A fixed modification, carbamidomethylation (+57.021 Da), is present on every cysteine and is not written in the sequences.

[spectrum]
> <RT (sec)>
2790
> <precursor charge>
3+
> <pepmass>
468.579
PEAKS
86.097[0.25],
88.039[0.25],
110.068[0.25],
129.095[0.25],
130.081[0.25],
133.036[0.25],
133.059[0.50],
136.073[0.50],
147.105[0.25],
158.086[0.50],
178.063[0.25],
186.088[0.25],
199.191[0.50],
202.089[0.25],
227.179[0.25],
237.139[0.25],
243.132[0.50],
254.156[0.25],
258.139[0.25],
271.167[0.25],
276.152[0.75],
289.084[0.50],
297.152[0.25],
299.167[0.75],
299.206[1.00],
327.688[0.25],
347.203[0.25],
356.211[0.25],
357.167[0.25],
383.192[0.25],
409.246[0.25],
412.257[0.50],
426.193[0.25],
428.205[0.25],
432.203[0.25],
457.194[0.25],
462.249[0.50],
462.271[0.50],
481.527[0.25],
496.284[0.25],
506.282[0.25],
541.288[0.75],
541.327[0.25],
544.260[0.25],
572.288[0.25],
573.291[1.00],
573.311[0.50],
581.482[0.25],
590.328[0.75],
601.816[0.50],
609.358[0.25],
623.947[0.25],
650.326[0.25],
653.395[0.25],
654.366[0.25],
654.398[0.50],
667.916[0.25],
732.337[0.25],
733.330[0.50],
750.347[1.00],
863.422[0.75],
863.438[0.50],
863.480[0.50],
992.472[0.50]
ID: NAIIELCQSVEK (99%)
Mods: only the fixed ones | Elemental formula: C59H102N16O21S | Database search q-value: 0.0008 | Observed mass: 1402.715 Da | Residues the ladder does not order: N1-A2, C7-Q8, S9-V10, E11-K12
Peak annotations:
* 86.10 = immonium L/I
* 186.09 = b2
* 258.14 = y2-H2O
* 276.15 = y2
* 299.17 = b3
* 412.26 = b4
* 462.25 = y4
* 541.29 = b5
* 572.29 = y5-H2O
* 573.29 = y5-NH3
* 654.37 = b6
* 732.34 = y6-H2O
* 733.33 = y6-NH3
* 750.35 = y6
* 863.42 = y7
* 992.47 = y8

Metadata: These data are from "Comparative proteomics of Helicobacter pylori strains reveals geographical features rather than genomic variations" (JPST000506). Experimental condition: organism: Helicobacter pylori. The digest was prepared with trypsin.